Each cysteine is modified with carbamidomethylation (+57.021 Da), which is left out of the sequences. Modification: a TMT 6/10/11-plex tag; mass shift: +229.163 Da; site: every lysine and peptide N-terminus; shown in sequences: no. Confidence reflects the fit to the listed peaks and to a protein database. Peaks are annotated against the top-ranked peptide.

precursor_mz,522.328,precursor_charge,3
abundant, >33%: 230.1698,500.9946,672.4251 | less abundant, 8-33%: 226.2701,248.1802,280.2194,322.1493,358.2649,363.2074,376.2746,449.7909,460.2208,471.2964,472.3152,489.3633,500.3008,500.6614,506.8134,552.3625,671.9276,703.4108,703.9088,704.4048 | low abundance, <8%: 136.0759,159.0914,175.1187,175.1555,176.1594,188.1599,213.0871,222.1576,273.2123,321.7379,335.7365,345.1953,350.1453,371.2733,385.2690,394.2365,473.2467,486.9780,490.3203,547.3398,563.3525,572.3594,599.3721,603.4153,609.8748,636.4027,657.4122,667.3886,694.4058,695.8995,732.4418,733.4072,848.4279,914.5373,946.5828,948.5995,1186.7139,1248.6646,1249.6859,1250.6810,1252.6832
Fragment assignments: whole tag at 230.1698 | y1-H2O at 358.2649 | y1 at 376.2746 | y2 at 489.3633 | precursor-CH4SO+++ at 500.9946 | y4 at 732.4418
Peptide candidates:
#1 KM(ox)VENIK (0.45)
#2 KM(ox)VENLK (0.45)

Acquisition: Sample organism: Homo sapiens. Conditions of this sample: strain: SaOS-2; material: osteosarcoma cells; tmt mix: MST4 overexpression and empty vector control, three replicates each. Peptides were produced with trypsin as the protease. MS2 spectra: HCD, acquired on Orbitrap Fusion.